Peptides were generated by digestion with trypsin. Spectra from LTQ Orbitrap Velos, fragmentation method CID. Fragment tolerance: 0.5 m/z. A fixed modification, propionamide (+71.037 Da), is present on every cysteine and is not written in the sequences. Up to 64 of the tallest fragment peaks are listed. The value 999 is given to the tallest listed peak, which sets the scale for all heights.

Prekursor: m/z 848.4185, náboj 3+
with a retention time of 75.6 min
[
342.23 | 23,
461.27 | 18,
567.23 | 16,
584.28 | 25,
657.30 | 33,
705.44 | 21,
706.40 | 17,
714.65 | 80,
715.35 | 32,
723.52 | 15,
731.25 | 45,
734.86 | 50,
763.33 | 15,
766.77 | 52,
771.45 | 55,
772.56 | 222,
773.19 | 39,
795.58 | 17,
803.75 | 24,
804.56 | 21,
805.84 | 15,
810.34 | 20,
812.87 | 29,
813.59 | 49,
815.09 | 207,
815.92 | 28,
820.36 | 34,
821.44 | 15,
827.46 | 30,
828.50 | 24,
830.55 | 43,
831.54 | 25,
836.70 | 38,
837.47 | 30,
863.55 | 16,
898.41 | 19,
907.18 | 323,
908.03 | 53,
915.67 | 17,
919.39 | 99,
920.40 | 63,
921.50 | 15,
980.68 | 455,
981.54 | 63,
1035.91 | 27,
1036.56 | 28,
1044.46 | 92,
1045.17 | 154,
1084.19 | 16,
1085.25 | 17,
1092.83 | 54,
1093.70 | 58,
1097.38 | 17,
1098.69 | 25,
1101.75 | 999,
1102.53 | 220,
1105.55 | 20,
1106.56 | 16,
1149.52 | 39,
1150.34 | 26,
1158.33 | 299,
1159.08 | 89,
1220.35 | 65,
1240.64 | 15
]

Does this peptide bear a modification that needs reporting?
No, none.

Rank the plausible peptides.
  DLINQFIASLDAHSVVDEDWQK (99%)

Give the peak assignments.
b3 342.23, b5 584.28, y11++ 657.30, y5 705.44, b6 731.25, y13++ 771.45, y20+++ 772.56, b15++ 812.87, y14++ 815.09, y6 820.36, y6 M+1 821.44, b7-NH3 827.46, y16++ 907.18, y7 919.39, y7 M+1 920.40, y17++ 980.68, y18++ 1044.46, y19++ 1101.75, y9 1105.55, y9 M+1 1106.56, y20++ 1158.33